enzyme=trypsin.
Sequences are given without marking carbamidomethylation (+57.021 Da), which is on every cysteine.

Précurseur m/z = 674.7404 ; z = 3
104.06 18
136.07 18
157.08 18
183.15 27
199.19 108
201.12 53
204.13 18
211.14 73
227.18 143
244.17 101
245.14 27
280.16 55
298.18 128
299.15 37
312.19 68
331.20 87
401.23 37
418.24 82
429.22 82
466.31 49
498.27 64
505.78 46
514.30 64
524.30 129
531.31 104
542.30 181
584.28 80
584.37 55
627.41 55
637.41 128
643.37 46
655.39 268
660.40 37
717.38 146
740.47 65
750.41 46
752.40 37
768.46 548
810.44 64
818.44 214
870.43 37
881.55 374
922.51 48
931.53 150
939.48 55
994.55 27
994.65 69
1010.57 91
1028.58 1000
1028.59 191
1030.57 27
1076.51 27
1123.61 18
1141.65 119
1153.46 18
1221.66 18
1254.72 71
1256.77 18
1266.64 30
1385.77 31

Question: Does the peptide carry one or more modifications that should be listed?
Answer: No, none.

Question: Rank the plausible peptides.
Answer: IILPSLMLLPLTWLSSPK (prob. 99%)

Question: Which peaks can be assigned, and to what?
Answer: 331.20: y3, 531.31: y5, 717.38: y6, 818.44: y7, 931.53: y8, 1028.58: y9, 1141.65: y10, 1385.77: y12, 227.18: b2, 768.46: b7, 881.55: b8, 994.65: b9, 514.30: y5-17, 1010.57: y9-18, 505.78: y9-18(2+), 183.15: internal LP-28, 201.12: internal SL, 211.14: internal LP, 312.19: internal PLT, 429.22: internal PSLM, 498.27: internal PLTW, 542.30: internal PSLML, 655.39: internal PSLMLL

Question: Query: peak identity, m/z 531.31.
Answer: That's y5 at m/z 531.31, in other words the last 5 residues (LSSPK), charge 1+.